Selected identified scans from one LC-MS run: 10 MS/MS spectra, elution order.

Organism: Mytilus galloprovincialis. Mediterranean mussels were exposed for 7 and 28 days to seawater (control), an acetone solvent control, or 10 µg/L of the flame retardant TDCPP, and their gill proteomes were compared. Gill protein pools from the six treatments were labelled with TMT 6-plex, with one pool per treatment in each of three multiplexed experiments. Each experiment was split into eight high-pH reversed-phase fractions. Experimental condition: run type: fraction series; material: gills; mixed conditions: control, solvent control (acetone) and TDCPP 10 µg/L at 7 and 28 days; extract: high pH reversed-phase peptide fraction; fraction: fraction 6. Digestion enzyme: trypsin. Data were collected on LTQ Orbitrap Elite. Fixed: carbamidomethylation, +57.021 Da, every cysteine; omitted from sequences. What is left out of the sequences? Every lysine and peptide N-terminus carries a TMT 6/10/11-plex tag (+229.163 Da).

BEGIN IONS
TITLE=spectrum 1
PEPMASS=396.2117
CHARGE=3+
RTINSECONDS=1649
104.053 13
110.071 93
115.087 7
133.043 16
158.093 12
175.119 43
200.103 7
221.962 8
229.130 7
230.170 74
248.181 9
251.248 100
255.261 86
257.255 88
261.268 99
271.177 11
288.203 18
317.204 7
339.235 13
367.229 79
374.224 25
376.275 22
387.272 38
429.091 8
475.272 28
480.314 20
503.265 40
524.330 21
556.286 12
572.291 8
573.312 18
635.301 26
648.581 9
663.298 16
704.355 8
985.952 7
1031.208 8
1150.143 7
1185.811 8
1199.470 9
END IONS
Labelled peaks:
- y1 +R, 175.119
- y2 +L, 288.203
- y3 +V, 387.272
- y4 +H, 524.330
- b1 +S, 317.204
- b2 +G, 374.224
- b3 +E, 503.265
- b4 +C, 663.298
- y1-NH3, 158.093
- y2-NH3, 271.177
- a3, 475.272
- a4, 635.301
- imm. H, 110.071
- imm. C(cam), 133.043
- whole tag, 230.170
Sequence: SGECHVLR
Match confidence: almost certain, 99%
PTMs: only the fixed ones
Formula: C46[13C]4H84N15[15N]O15S
Share of listed intensity explained: 41%
Cleavages seen: 7 of 7
Measured neutral mass: 1185.613 Da

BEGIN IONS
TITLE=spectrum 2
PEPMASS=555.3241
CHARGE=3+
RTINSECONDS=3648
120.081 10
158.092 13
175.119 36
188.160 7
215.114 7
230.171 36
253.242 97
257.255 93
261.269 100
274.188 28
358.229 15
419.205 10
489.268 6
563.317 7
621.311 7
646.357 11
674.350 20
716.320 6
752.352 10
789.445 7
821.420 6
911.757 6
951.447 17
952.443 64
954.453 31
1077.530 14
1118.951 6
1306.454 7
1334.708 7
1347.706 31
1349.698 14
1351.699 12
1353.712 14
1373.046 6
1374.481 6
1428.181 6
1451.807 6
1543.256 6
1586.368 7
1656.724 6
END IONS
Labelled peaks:
- y1 +R, 175.119
- y2 +V, 274.188
- y7, 789.445
- y9 +CQ, 1077.530
- y1-NH3, 158.092
- whole tag, 230.171
Sequence: KCQTVSVEVR
Match confidence: highly likely, 90%
PTMs: only the fixed ones
Formula: C65[13C]8H128N18[15N]2O21S
Share of listed intensity explained: 17%
Cleavages seen: 4 of 9
Measured neutral mass: 1662.950 Da
Probably co-isolated: QMGQFGGR, charge 2, m/z 555.29; its peaks: b2 489.268, y6 621.311, b4 674.350, y7 752.352, b5 821.420

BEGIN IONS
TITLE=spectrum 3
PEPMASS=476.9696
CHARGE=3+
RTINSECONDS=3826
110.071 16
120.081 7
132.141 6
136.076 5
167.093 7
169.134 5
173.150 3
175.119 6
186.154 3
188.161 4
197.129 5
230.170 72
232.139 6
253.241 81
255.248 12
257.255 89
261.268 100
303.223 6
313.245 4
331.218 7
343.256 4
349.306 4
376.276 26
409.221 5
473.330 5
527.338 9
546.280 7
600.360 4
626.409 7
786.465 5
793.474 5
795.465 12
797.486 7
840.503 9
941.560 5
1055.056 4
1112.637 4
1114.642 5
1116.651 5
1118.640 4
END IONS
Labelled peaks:
- y1 +K, 376.276
- b1 +T, 331.218
- b3 +PV, 527.338
- b4 +V, 626.409
- b6 +VD, 840.503
- y5-NH3, 786.465
- a1, 303.223
- whole tag, 230.170
Sequence: TPVVVDGRK
Match confidence: highly likely, 90%
PTMs: only the fixed ones
Formula: C58[13C]8H115N15[15N]2O17
Share of listed intensity explained: 24%
Cleavages seen: 5 of 8
Measured neutral mass: 1427.887 Da

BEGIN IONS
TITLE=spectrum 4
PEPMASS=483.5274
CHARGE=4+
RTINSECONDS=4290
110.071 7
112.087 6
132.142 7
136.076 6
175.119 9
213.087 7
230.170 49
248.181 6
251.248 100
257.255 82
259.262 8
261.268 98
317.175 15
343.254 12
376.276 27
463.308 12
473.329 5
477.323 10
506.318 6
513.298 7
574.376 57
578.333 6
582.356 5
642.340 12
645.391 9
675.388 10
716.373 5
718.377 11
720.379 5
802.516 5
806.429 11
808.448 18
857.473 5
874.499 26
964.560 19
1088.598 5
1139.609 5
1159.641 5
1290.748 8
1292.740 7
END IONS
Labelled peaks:
- y1 +K, 376.276
- y2 +S, 463.308
- y3 +D, 578.333
- y4 +P, 675.388
- y7 +WAR, 1088.598
- y8 +A, 1159.641
- b3-NH3, 513.298
- b4-NH3, 642.340
- imm. R-NH3, 112.087
- whole tag, 230.170
Sequence: RSGELAWARPDSK
Match confidence: highly likely, 90%
PTMs: only the fixed ones
Formula: C79[13C]8H141N23[15N]2O24
Share of listed intensity explained: 20%
Cleavages seen: 6 of 12
Measured neutral mass: 1930.080 Da

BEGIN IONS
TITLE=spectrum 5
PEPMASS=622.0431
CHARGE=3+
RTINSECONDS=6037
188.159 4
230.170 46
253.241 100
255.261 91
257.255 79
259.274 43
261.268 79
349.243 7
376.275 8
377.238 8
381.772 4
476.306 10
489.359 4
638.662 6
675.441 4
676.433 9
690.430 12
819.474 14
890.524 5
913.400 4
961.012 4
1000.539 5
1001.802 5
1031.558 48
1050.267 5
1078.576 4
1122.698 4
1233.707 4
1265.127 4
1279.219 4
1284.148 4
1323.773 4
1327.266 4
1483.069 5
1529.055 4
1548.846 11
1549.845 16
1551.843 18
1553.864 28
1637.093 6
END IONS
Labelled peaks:
- y1 +K, 376.275
- y2 +I, 489.359
- y4 +SN, 690.430
- y5 +E, 819.474
- y7 +PD, 1031.558
- b1 +F, 377.238
- b2 +V, 476.306
- a1, 349.243
- whole tag, 230.170
Sequence: FVKPDESNIK
Match confidence: almost certain, 99%
PTMs: only the fixed ones
Formula: C77[13C]12H145N16[15N]3O23
Share of listed intensity explained: 22%
Cleavages seen: 7 of 9
Measured neutral mass: 1863.107 Da

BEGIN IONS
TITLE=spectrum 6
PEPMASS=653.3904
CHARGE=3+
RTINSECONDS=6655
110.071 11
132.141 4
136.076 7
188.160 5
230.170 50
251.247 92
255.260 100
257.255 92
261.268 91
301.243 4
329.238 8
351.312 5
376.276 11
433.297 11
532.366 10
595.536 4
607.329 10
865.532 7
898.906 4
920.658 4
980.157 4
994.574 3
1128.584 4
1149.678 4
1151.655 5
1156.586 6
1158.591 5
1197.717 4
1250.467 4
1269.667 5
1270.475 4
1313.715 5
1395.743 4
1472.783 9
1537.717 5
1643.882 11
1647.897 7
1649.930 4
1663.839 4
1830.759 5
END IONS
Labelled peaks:
- y1 +K, 376.276
- y2 +G, 433.297
- y3 +V, 532.366
- y6 +GYI, 865.532
- y7 +E, 994.574
- b1 +V, 329.238
- b3 +YD, 607.329
- b7, 1313.715
- a1, 301.243
- imm. Y, 136.076
- whole tag, 230.170
Sequence: VYDKEGYIVGK
Match confidence: highly likely, 90%
PTMs: only the fixed ones
Formula: C83[13C]12H151N16[15N]3O24
Share of listed intensity explained: 20%
Cleavages seen: 8 of 10
Measured neutral mass: 1957.149 Da

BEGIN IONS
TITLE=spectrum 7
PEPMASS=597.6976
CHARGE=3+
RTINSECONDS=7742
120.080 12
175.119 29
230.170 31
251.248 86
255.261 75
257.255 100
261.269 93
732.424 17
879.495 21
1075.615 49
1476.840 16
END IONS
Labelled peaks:
- y1 +R, 175.119
- y6, 732.424
- y7 +F, 879.495
- y9 +PV, 1075.615
- imm. F, 120.080
- whole tag, 230.170
Sequence: KEPVFTLITER
Match confidence: highly likely, 90%
PTMs: only the fixed ones
Formula: C77[13C]8H141N17[15N]2O22
Share of listed intensity explained: 30%
Cleavages seen: 4 of 10
Measured neutral mass: 1790.071 Da

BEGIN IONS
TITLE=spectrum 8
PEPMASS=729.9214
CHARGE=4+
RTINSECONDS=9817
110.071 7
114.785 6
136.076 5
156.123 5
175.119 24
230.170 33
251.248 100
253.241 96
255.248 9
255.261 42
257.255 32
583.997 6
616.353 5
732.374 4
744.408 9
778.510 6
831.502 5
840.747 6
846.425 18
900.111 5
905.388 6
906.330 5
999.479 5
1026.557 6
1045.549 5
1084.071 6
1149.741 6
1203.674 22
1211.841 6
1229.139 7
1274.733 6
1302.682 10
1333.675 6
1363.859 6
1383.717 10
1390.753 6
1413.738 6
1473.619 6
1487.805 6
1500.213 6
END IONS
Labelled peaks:
- y1 +R, 175.119
- y6, 732.374
- y7 +N, 846.425
- y8 +K, 1203.674
- b3 +KDE, 831.502
- b8, 1487.805
- b8++, 744.408
- whole tag, 230.170
Sequence: KDEWLELDLIKNNNMVVR
Match confidence: highly likely, 90%
PTMs: only the fixed ones
Formula: C122[13C]12H221N30[15N]3O36S
Share of listed intensity explained: 21%
Cleavages seen: 6 of 17
Measured neutral mass: 2915.656 Da

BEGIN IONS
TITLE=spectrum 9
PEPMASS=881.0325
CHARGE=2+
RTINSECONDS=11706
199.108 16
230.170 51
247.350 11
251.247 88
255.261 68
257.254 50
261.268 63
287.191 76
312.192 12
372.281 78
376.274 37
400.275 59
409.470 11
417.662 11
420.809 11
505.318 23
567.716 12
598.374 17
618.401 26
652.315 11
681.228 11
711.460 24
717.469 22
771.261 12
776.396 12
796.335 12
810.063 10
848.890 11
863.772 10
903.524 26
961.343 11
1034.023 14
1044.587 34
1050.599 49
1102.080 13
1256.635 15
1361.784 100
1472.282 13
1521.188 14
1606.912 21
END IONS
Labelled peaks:
- y1 +K, 376.274
- y2 +E, 505.318
- y3 +L, 618.401
- y4 +V, 717.469
- y6 +GE, 903.524
- y7 +F, 1050.599
- y10 +PTI, 1361.784
- b1 +G, 287.191
- b2 +I, 400.275
- b4 +PT, 598.374
- b5 +I, 711.460
- b8 +FGE, 1044.587
- a2, 372.281
- int PT, 199.108
- int IPT, 312.192
- whole tag, 230.170
Sequence: GIPTIFGEVLEK
Match confidence: almost certain, 99%
PTMs: only the fixed ones
Formula: C77[13C]8H139N15[15N]2O22
Share of listed intensity explained: 56%
Cleavages seen: 9 of 11
Measured neutral mass: 1760.050 Da

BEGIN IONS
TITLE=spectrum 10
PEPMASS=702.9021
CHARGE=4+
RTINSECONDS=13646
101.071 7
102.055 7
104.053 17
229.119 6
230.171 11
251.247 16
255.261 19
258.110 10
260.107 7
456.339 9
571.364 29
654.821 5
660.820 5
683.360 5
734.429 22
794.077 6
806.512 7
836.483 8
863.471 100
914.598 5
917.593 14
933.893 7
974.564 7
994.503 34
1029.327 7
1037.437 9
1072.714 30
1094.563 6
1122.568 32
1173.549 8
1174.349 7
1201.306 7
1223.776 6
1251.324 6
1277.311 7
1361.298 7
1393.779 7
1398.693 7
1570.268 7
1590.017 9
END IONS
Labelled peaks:
- y5, 1072.714
- b2 +LI, 456.339
- b3 +D, 571.364
- b4 +Y, 734.429
- b5 +E, 863.471
- b6 +M, 994.503
- b7 +Q, 1122.568
- int ID, 229.119
- int DAA, 258.110
- int MQ, 260.107
- imm. Q, 101.071
- imm. E, 102.055
- imm. M, 104.053
- whole tag, 230.171
Sequence: LIDYEMQLLDAAMPELKK
Match confidence: highly likely, 90%
PTMs: only the fixed ones
Formula: C119[13C]12H217N24[15N]3O35S2
Share of listed intensity explained: 61%
Cleavages seen: 7 of 17
Measured neutral mass: 2807.579 Da